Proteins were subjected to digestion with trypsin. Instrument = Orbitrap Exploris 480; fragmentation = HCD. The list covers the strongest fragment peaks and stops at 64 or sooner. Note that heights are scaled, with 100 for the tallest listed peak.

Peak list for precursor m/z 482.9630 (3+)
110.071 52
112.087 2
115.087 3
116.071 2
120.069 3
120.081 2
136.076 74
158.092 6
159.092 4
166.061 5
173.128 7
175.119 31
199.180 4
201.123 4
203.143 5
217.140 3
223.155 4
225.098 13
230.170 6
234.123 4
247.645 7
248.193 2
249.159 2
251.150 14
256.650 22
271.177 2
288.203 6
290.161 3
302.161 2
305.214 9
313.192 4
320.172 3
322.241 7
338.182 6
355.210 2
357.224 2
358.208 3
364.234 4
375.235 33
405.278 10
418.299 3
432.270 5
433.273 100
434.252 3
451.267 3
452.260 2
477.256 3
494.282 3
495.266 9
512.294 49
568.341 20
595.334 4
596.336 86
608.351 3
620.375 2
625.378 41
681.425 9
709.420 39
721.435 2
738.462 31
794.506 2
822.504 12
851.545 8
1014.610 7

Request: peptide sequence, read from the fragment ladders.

A precursor at m/z 482.9630 with charge 3+ means a neutral mass of 1445.867 Da.

y ladder, read from the C-terminal end, beginning with water plus a proton (19.018):
y1 175.119: +156.101 = R
y2 288.203: +113.084 = L/I
y3 375.235: +87.032 = S
y4 512.294: +137.059 = H
y5 625.378: +113.084 = L/I
y6 738.462: +113.084 = L/I
y7 851.545: +113.083 = L/I
y8 1014.610: +163.065 = Y
Gap from the last y ion to MH+: 432.26 = Q with the terminal +304.21

In the b series, reading runs from the N-terminus and begins at a proton (1.007):
b1 433.273: +432.266 = Q with the terminal +304.21
b2 596.336: +163.063 = Y
b3 709.420: +113.084 = L/I
b4 822.504: +113.084 = L/I

Peptide match (+304.21)-QYLLLHSLR; calc. mass 1445.868 Da. These steps cannot tell L from I.

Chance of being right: 99%
Identified fragments: 110.071 = immonium H, 112.087 = immonium R-NH3, 136.076 = immonium Y, 158.092 = y1-NH3, 173.128 = SL-CO internal, 175.119 = y1, 201.123 = SL internal, 223.155 = LH-CO internal, 225.098 = HS internal, 247.645 = y4-H2O^2+, 251.150 = LH internal, 256.650 = y4^2+, 271.177 = y2-NH3, 288.203 = y2, 305.214 = tag ion, 313.192 = y5^2+, 320.172 = LHS-H2O internal, 338.182 = LHS internal, 357.224 = y3-H2O, 358.208 = y3-NH3, 364.234 = LLH internal, 375.235 = y3, 405.278 = a1, 433.273 = b1, 451.267 = LLHS internal, 494.282 = y4-H2O, 495.266 = y4-NH3, 512.294 = y4, 568.341 = a2, 596.336 = b2, 608.351 = y5-NH3, 625.378 = y5, 681.425 = a3, 709.420 = b3, 721.435 = y6-NH3, 738.462 = y6, 794.506 = a4, 822.504 = b4, 851.545 = y7, 1014.610 = y8